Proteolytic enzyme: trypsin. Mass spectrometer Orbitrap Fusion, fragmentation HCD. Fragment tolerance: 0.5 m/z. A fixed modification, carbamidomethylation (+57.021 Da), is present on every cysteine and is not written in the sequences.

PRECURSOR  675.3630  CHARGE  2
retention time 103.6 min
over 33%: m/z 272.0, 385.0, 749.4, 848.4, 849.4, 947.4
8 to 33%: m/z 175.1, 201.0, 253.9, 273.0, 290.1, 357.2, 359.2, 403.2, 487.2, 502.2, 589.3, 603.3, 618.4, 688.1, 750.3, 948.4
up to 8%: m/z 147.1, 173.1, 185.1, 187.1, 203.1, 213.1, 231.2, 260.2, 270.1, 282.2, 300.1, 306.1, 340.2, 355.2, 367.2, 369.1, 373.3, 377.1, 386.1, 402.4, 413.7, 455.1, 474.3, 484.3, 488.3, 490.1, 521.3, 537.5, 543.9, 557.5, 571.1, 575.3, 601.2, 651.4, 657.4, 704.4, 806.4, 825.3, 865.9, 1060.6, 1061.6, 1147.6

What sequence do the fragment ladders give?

Precursor (2+) at m/z 675.3630: neutral mass 1348.711 Da.

y ions, from the C-terminus, starting at water plus a proton (19.018):
y1 147.1: +128.1 = K/Q
y2 260.2: +113.1 = L/I
y3 373.3: +113.1 = L/I
y4 487.2: +113.9 = N
y5 618.4: +131.2 = M
y6 749.4: +131.0 = M
y7 848.4: +99.0 = V
y8 947.4: +99.0 = V
y9 1060.6: +113.2 = L/I
y10 1147.6: +87.0 = S
The last y ion falls 202.1 short of MH+, which corresponds to a gap that may be A + M, or D + S, or T + T (this step gives no order)

Beginning at a proton (1.007), read the b ions from the N-terminus:
b2 203.1: +202.1 = a gap that may be A + M, or D + S, or T + T (this step gives no order)
b3 290.1: +87.0 = S
b4 403.2: +113.1 = L/I
b5 502.2: +99.0 = V

Together the steps give <gap 202.1>SLVVMMNLL(K/Q), with each open stretch written as its mass. Mass does not tell L from I, so L stands for either.

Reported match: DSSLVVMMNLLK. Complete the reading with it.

202.1 = DS (calculated 202.059)
Whole peptide: calculated 1348.709 Da, measured 1348.711.

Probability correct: 99%
Assignments: 147.1 -> y1, 175.1 -> a2, 185.1 -> b2-H2O, 203.1 -> b2, 260.2 -> y2, 272.0 -> b3-H2O, 290.1 -> b3, 355.2 -> y3-H2O, 373.3 -> y3, 385.0 -> b4-H2O, 386.1 -> b4-H2O iso1, 403.2 -> b4, 484.3 -> b5-H2O, 487.2 -> y4, 488.3 -> y4 iso1, 502.2 -> b5, 618.4 -> y5, 704.4 -> a7, 749.4 -> y6, 750.3 -> y6 iso1, 848.4 -> y7, 849.4 -> y7 iso1, 947.4 -> y8, 948.4 -> y8 iso1, 1060.6 -> y9, 1061.6 -> y9 iso1, 1147.6 -> y10